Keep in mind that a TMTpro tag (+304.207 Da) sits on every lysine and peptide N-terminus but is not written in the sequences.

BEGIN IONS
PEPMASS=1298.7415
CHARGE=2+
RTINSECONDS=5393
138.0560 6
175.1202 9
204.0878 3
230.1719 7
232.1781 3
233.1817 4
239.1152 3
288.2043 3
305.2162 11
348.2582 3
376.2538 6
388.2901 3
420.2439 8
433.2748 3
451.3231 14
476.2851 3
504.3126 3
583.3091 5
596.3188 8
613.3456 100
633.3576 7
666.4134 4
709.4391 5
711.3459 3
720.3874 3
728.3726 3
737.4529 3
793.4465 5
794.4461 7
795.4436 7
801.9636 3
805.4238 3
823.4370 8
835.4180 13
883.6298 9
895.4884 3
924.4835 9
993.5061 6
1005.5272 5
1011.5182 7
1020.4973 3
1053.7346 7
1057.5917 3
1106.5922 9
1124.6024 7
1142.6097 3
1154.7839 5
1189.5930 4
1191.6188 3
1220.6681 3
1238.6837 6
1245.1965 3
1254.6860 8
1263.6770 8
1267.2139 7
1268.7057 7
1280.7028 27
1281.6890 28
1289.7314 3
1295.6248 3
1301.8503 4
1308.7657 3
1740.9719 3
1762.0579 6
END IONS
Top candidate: AGAESDGQFQFTGIKK - confident, 99%
Bond coverage: 12 of 15
Source protein: ATP synthase F(0) complex subunit k, mitochondrial (Atp5mk, Q78IK2)
Organism: Mus musculus
Observed mass: 2595.468 Da
What each peak is: 451.3231 (y1), 883.6298 (y2), 1053.7346 (y4), 1154.7839 (y5), 1301.8503 (y6), 1762.0579 (y10), 376.2538 (b1), 433.2748 (b2), 504.3126 (b3), 633.3576 (b4), 720.3874 (b5), 835.4180 (b6), 1020.4973 (b8), 1295.6248 (b10), 348.2582 (a1), 1289.7314 (precursor-H2O 2+), 305.2162 (cleaved tag)

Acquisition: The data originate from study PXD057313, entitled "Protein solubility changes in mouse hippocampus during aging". The sample was obtained from Mus musculus. Conditions of this sample: run type: fraction series; material: hippocampus; fraction: 9. The peptides come from proteins digested with trypsin. Data were collected with HCD fragmentation on Orbitrap Exploris 480.